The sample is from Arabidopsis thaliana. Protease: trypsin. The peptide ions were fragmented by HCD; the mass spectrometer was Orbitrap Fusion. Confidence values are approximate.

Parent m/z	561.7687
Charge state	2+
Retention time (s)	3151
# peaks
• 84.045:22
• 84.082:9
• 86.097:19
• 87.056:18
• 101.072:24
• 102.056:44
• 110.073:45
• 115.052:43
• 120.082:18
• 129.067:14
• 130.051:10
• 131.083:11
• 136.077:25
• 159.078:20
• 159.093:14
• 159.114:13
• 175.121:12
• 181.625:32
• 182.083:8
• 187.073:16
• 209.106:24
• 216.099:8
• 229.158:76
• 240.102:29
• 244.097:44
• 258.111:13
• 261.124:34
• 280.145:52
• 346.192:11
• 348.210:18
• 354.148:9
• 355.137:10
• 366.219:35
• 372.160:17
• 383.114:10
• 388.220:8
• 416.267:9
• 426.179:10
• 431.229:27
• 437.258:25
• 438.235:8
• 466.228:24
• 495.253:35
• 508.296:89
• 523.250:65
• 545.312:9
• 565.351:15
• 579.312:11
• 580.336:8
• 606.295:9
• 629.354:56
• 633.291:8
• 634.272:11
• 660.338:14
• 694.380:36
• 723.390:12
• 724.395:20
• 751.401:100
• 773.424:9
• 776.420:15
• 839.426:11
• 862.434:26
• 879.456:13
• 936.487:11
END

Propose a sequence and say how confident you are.
GGEQGWAAHPL
Estimated probability: 0.99
Alternative assignments: nothing close

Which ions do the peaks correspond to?
m/z 84.045: Imm-E-H2O
m/z 86.097: Imm-L/I
m/z 87.056: a2
m/z 101.072: Imm-Q
m/z 102.056: Imm-E
m/z 110.073: Imm-H
m/z 115.052: b2
m/z 159.093: Imm-W
m/z 216.099: a3
m/z 229.158: y2
m/z 244.097: b3
m/z 280.145: AAH internal
m/z 348.210: y3-H2O
m/z 354.148: b4-H2O
m/z 366.219: y3
m/z 372.160: b4
m/z 437.258: y4
m/z 466.228: WAAH internal
m/z 508.296: y5
m/z 694.380: y6
m/z 751.401: y7
m/z 862.434: y8-NH3
m/z 879.456: y8